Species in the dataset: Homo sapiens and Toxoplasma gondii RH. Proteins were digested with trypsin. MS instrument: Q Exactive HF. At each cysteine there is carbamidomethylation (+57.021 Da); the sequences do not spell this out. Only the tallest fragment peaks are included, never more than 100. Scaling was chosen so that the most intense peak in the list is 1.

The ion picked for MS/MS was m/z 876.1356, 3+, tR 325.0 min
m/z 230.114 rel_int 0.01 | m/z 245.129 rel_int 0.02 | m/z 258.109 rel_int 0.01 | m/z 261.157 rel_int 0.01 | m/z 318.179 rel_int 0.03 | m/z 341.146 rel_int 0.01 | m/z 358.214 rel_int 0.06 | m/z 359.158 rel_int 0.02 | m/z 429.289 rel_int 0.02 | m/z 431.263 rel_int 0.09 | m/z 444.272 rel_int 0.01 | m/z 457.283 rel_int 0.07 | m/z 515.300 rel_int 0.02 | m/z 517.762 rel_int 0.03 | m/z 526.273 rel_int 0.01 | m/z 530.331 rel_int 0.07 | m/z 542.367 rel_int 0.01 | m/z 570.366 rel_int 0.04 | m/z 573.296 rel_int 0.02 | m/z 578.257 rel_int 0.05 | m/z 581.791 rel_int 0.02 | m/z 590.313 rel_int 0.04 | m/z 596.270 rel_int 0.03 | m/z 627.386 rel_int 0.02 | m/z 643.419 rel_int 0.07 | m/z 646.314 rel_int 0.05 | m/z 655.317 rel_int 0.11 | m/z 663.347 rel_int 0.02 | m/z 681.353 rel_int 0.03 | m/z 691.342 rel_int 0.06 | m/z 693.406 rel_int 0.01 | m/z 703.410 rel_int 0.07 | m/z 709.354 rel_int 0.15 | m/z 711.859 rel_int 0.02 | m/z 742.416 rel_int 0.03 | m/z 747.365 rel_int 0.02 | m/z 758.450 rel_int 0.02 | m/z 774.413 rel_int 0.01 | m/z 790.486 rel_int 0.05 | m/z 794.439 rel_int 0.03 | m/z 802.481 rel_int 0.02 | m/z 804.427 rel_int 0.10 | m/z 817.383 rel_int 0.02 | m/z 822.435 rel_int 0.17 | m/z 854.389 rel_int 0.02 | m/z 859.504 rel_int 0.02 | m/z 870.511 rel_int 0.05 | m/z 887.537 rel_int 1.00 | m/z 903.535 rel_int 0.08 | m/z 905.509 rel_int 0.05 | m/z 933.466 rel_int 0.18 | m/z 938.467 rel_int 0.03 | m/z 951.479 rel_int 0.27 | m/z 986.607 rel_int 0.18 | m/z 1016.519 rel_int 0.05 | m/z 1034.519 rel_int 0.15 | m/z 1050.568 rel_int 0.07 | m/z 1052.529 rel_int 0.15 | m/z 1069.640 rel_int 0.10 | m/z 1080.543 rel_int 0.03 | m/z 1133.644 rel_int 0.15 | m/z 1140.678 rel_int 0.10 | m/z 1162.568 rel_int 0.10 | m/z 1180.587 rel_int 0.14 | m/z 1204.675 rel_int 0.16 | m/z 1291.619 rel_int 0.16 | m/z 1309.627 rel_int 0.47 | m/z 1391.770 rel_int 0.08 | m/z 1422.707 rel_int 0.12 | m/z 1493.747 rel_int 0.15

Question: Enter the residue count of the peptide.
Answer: 23 amino acid residues.

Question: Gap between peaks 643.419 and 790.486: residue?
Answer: It works out to 147.067, which fits phenylalanine (F) (residue mass 147.068).

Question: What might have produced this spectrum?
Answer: EELSHLLETQELAM(ox)VPFLVLGNK
Chance of being right: 0.99
Alternative assignments: none

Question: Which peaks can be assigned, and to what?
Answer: 230.11 is int TQ; 245.13 is int PF; 258.11 is int QE; 261.16 is y2; 318.18 is y3; 341.15 is int ETQ-H2O; 358.21 is int PFL; 359.16 is int ETQ; 431.26 is y4; 444.27 is y8++; 457.28 is int VPFL; 517.76 is b9-H2O++; 530.33 is y5; 570.37 is int PFLVL; 578.26 is b5-H2O; 581.79 is b10-H2O++; 596.27 is b5; 627.39 is int PFLVLG; 643.42 is y6; 646.31 is b11-H2O++; 655.32 is b11++; 691.34 is b6-H2O; 709.35 is b6; 711.86 is b12++; 790.49 is y7; 794.44 is a7; 804.43 is b7-H2O; 822.44 is b7; 870.51 is y8-NH3; 887.54 is y8; 933.47 is b8-H2O; 951.48 is b8; 986.61 is y9; 1034.52 is b9-H2O; 1052.53 is b9; 1069.64 is y10-CH4SO; 1133.64 is y10; 1140.68 is y11-CH4SO; 1162.57 is b10-H2O; 1180.59 is b10; 1204.68 is y11; 1291.62 is b11-H2O; 1309.63 is b11; 1422.71 is b12; 1493.75 is b13

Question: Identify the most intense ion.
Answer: Peak at m/z 887.537, assigned y8: the last 8 residues (PFLVLGNK), charge 1+.